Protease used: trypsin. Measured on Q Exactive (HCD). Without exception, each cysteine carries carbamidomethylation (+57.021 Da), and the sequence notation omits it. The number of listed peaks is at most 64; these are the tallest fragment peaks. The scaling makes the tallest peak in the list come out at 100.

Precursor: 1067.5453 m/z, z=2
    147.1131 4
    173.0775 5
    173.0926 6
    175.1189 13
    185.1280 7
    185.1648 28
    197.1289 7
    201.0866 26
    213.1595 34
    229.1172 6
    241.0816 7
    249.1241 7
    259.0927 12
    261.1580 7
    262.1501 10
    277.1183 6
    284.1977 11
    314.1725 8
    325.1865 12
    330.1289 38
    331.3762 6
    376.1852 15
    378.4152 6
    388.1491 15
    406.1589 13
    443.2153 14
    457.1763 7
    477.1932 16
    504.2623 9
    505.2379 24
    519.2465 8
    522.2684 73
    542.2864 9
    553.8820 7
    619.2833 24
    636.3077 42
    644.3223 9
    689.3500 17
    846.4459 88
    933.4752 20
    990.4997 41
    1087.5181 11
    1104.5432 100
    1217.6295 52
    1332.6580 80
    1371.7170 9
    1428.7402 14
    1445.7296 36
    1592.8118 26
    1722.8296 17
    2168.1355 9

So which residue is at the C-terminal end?
Arginine, R.

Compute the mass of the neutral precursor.
The m/z less the proton mass (1.00728), all multiplied by 2, is 2133.076 Da.

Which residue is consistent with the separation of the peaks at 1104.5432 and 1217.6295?
Subtraction gives 113.0863, which matches the residue mass of leucine or isoleucine (L/I) (113.0841).

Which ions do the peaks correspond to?
m/z 173.0926: AE-CO internal
m/z 175.1189: y1
m/z 185.1280: LA internal
m/z 185.1648: a2
m/z 201.0866: AE internal
m/z 213.1595: b2
m/z 229.1172: LD internal
m/z 241.0816: EE-H2O internal
m/z 249.1241: EF-CO internal
m/z 259.0927: EE internal
m/z 261.1580: FL internal
m/z 262.1501: y2
m/z 277.1183: EF internal
m/z 284.1977: b3
m/z 314.1725: LAE internal
m/z 325.1865: PIN internal
m/z 330.1289: AEE internal
m/z 376.1852: FLD internal
m/z 388.1491: EEF-H2O internal
m/z 406.1589: EEF internal
m/z 443.2153: LAEE internal
m/z 504.2623: y4-H2O
m/z 505.2379: y4-NH3
m/z 519.2465: EEFL internal
m/z 522.2684: y4
m/z 542.2864: b5
m/z 619.2833: y5-NH3
m/z 636.3077: y5
m/z 689.3500: b6
m/z 846.4459: y7
m/z 933.4752: y8
m/z 990.4997: y9
m/z 1087.5181: y10-NH3
m/z 1104.5432: y10
m/z 1217.6295: y11
m/z 1332.6580: y12
m/z 1445.7296: y13
m/z 1592.8118: y14

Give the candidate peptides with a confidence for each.
VLAEEFLDINGSPINPYSR
How sure: 0.99
Next best: none found

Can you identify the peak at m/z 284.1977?
The ion b3 accounts for m/z 284.1977: the first 3 residues (VLA), charge 1+.

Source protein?
Vacuolar proton pump subunit B (MMYC01_200754, A0A175WI88), residues 116 to 134.

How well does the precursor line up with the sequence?
Calculation gives m/z 1067.5444, hence an error of +0.8 ppm.

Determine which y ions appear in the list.
y1, y2, y4, y5, y7, y8, y9, y10, y11, y12, y13 and y14.